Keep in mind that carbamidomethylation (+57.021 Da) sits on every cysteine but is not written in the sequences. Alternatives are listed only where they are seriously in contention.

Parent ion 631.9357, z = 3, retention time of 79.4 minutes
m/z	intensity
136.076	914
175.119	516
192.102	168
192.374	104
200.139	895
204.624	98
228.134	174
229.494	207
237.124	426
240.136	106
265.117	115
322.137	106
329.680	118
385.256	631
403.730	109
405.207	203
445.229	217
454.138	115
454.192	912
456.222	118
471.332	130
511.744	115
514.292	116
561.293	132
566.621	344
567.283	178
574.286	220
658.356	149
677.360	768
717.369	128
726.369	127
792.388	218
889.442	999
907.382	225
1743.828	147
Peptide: YTHRS[Phospho]VT[Phospho]PDYEPLR
Reliability: 0.75
Lower-ranked matches: YT[Phospho]HRSVT[Phospho]PDYEPLR (prob. 0.15); YT[Phospho]HRS[Phospho]VTPDYEPLR (prob. 0.05)
Organism: Caenorhabditis elegans
Neutral mass: 1892.785 Da
Fragment ions (best match): 175.119 y1, 385.256 y3, 514.292 y4, 677.360 y5, 792.388 y6, 889.442 y7, 445.229 y7++, 265.117 b2, 726.369 b6-H3PO4, 907.382 b7-H3PO4, 454.192 b7-H3PO4++, 237.124 a2, 136.076 imm Y

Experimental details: Sampled organism(s): Caenorhabditis elegans. The study asks how C. elegans encodes a learned salt concentration, and seeks neuronal targets of the kinase PKC-1. Neuron-specific proteins were biotinylated by pan-neuronal TurboID and enriched with streptavidin. Total and phosphopeptide profiles were then compared between pkc-1 loss-of-function mutants and worms expressing gain-of-function pkc-1 pan-neuronally, in triplicate. Sample conditions: material: whole animals, neuronal proteins labelled by TurboID; genotype: pan-neuronal pkc-1(A160E) gain of function; pan-neuronal TurboID; time: young adult; extract: streptavidin-enriched proteins, phosphopeptides. Protease used: trypsin. Fragmentation by HCD; spectra measured on Q Exactive HF.